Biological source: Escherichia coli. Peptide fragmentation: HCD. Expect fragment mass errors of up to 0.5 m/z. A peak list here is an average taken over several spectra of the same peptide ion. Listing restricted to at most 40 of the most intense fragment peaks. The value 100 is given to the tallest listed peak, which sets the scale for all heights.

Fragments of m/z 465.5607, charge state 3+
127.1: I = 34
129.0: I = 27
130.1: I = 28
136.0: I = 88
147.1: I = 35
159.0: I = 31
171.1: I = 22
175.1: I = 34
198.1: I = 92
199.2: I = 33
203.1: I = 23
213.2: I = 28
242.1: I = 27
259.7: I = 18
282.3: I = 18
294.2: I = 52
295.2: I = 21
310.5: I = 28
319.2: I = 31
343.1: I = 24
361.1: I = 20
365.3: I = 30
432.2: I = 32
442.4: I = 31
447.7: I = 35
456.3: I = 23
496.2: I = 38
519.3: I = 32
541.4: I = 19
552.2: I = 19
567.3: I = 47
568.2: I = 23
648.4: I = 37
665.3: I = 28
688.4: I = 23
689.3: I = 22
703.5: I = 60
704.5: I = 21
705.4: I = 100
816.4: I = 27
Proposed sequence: GNWHGLYAMAFK
ID confidence: 0.99
Alternatives: none close
Chemical formula: C66H91N17O15S | Explained intensity: 35% | Bond coverage: 8 of 11 | Source protein: Lipid A palmitoyltransferase PagP (pagP, P37001) | Protein's organism: Escherichia coli
Annotated peaks:
147.1,y1 +K
294.2,y2 +F
365.3,y3 +A
496.2,y4 +M
567.3,y5 +A
519.3,y9^2
552.2,b5
665.3,b6 +L
129.0,y1-18
130.1,y1-17
136.0,imm. Y
159.0,imm. W
568.2,y5 isotope